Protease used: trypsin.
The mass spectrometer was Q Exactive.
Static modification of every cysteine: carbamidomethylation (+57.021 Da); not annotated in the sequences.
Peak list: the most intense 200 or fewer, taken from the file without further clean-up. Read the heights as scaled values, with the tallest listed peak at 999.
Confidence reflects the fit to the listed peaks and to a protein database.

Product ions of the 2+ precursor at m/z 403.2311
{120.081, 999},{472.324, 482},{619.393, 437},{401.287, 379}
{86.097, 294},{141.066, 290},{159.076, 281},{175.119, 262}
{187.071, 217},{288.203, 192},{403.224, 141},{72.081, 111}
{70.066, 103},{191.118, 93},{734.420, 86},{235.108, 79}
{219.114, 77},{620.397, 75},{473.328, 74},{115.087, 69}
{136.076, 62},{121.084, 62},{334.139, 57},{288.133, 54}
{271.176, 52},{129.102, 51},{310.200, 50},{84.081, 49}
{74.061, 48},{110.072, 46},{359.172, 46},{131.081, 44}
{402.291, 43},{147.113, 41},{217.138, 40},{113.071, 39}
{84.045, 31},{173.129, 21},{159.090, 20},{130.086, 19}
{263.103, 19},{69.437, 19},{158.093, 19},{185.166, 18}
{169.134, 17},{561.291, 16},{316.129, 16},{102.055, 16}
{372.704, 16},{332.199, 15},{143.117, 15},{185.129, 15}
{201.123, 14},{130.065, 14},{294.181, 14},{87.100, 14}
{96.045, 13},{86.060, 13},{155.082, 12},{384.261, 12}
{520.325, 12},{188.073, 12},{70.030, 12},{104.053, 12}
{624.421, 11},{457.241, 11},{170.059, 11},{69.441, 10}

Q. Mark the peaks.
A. y1 at 175.119 | y2 at 288.203 | y3 at 401.287 | y4 at 472.324 | y5 at 619.393 | y5++ at 310.200 | y6 at 734.420 | b2 at 187.071 | b3 at 334.139 | y1-NH3 at 158.093 | y2-NH3 at 271.176 | y3-NH3 at 384.261 | b3-H2O at 316.129 | a2 at 159.076 | int(AL) at 185.129 | int(FA-CO) at 191.118 | int(FA) at 219.114 | int(DF-CO) at 235.108 | int(DF) at 263.103 | int(FAL) at 332.199 | imm L/I at 86.097 | imm F at 120.081 | imm L/I M+1 at 87.100 | imm F M+1 at 121.084 | b2 M+1 at 188.073 | y3 M+1 at 402.291 | y4 M+1 at 473.328 | y5 M+1 at 620.397

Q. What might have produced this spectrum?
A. ADFALLR - very high

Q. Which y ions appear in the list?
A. y1, y2, y3, y4, y5 and y6.